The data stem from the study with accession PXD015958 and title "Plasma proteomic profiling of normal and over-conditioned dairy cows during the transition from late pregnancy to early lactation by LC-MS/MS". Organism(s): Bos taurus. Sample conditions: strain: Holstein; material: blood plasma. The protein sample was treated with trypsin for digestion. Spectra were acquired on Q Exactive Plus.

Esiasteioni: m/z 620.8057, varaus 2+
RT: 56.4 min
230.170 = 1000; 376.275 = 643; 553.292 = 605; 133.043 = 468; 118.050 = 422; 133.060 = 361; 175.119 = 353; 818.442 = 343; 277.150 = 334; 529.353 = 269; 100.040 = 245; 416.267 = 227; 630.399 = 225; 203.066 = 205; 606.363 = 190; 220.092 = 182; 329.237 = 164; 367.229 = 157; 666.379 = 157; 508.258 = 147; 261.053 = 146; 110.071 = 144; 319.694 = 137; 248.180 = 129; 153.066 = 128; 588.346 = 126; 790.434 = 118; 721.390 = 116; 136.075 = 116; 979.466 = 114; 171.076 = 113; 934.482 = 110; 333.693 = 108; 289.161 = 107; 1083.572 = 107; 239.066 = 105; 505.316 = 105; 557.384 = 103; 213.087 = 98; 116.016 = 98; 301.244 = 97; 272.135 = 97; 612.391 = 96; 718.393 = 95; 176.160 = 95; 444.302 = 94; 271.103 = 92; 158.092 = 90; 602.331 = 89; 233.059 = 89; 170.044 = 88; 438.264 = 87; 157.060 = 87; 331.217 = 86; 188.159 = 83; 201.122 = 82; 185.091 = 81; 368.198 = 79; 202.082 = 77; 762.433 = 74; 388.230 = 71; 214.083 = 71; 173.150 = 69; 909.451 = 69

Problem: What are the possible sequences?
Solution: [TMT6plex]-VSITC[Carbamidomethyl]SGSSN, probability 99%

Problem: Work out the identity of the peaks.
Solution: y1 = 133.06, y2 = 220.09, b1 = 329.24, b2 = 416.27, b3 = 529.35, b4 = 630.40, b5 = 790.43, b7 = 934.48, y2-H2O = 202.08, y2-NH3 = 203.07, b4-H2O = 612.39, a1 = 301.24, a5 = 762.43, C(cam) immonium = 133.04, whole tag = 230.17

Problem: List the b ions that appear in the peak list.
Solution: b1, b2, b3, b4, b5 and b7.